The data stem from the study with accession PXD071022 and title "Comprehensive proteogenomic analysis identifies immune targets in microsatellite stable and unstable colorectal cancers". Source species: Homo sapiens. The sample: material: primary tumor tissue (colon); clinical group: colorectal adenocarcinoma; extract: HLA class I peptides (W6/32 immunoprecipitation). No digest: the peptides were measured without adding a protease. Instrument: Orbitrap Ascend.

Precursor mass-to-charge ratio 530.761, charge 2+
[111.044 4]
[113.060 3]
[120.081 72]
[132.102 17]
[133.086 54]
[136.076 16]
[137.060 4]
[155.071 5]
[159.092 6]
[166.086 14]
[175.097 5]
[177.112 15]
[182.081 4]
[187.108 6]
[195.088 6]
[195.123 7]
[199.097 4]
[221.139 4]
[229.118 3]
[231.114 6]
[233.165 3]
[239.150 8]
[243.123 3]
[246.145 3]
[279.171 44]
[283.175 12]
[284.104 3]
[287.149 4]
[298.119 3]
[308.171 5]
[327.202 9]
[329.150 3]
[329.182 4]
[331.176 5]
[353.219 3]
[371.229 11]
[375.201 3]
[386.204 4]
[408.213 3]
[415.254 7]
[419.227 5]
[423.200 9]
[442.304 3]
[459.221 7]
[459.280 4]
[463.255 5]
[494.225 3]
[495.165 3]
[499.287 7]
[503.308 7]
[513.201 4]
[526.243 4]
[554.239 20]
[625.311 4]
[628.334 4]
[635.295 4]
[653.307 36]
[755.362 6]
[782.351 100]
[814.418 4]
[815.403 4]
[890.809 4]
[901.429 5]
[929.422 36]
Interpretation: GHLDMVEFL, 99%
Modifications: none
Intensity explained: 55%
Cleavages seen: 7 of 8
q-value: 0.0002
Protein: Protein fem-1 homolog C (FEM1C, Q96JP0)
Protein positions: 52-60
Observed mass: 1059.507 Da
Order not shown by the fragments: G1-H2
Peak assignments:
120.081  imm(F)
132.102  y1
195.088  b2
229.118  int LD
231.114  int MV
279.171  y2
308.171  b3
408.213  y3
423.200  b4
526.243  a5
554.239  b5
625.311  a6
635.295  b6-18
653.307  b6
782.351  b7
901.429  a8
929.422  b8